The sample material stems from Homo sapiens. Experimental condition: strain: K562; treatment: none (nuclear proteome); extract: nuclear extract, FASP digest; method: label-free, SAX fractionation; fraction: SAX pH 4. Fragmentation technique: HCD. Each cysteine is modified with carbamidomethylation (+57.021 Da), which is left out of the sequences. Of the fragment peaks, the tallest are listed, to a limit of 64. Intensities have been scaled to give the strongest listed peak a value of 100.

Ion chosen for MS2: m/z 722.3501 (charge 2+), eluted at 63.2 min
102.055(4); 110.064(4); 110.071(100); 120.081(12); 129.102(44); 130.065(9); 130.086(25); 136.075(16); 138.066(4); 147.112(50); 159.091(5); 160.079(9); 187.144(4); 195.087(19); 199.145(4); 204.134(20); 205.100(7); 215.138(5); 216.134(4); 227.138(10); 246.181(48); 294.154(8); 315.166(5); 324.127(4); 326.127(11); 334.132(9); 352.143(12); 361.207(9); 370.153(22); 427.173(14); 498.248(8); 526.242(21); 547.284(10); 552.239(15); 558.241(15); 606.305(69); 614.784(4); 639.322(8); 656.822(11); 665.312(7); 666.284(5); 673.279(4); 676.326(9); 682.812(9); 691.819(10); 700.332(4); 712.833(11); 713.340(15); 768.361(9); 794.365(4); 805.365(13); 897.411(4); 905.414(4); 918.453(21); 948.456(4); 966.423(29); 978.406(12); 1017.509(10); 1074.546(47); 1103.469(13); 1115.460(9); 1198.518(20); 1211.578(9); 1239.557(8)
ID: MTHGVLEEWDVK
Confidence in the match: 0.99
Also possible: -
Modified residues: none
Formula: C64H98N16O20S
Calculated monoisotopic mass: 1442.6864 Da
Error: -0.5 ppm
Matched intensity: 68%
Bond coverage: 11 of 11
Taxon: Homo sapiens
Measured neutral mass: 1442.686 Da
Peak labels:
102.06 → imm(E)
110.07 → imm(H)
129.10 → y1-H2O
130.09 → y1-NH3
147.11 → y1
159.09 → imm(W)
195.09 → int. HG
205.10 → a2
246.18 → y2
294.15 → int. HGV
352.14 → b3-H2O
361.21 → y3
370.15 → b3
427.17 → b4
498.25 → a5
526.24 → b5
547.28 → y4
606.31 → y10++
639.32 → b6
656.82 → y11++
676.33 → y5
713.34 → p-H2O++
768.36 → b7
805.37 → y6
897.41 → b8
918.45 → y7
1017.51 → y8
1074.55 → y9
1198.52 → b10